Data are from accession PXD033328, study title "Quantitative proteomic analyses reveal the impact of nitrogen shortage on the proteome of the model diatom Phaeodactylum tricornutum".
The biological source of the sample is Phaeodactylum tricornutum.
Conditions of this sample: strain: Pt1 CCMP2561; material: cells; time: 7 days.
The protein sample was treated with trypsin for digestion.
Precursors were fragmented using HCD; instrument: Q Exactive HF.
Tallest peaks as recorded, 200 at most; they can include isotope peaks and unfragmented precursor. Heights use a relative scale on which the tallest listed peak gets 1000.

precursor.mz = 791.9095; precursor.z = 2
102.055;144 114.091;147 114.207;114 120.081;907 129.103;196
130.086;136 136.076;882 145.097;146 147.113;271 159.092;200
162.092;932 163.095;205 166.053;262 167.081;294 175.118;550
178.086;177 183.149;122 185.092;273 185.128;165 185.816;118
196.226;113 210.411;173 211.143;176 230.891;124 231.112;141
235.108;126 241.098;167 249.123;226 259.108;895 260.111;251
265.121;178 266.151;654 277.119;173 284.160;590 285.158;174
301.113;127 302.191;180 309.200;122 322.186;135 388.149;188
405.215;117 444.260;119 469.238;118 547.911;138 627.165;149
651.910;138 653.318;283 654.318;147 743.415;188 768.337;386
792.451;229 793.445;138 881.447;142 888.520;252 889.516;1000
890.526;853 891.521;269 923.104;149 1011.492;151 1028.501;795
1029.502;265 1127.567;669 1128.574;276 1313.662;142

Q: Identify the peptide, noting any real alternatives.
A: TAPSVVFIDTFTER (0.99)

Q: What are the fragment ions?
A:
m/z 120.081: Imm-F
m/z 1028.501: y8
m/z 1127.567: y9
m/z 266.151: int PSV-18
m/z 284.160: int PSV
m/z 175.118: y1
m/z 768.337: y6
m/z 653.318: y5
m/z 1128.574: y9 M+1
m/z 1029.502: y8 M+1
m/z 1011.492: y8-17
m/z 654.318: y5 M+1
m/z 145.097: a2
m/z 102.055: Imm-E
m/z 1313.662: y11
m/z 881.447: y7
m/z 405.215: y3

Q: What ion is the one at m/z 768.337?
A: You are looking at y6 at m/z 768.337, which corresponds to the last 6 residues (DTFTER), charge 1+.

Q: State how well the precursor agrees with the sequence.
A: The calculated m/z equals 791.9092; accordingly, the error equals +0.4 ppm.

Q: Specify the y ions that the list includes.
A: y1, y3, y5, y6, y7, y8, y9 and y11.

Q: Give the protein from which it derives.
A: PDZ domain-containing protein (PTTT1_LOCUS6723, A0A8J9WZH8), residues 93 to 106.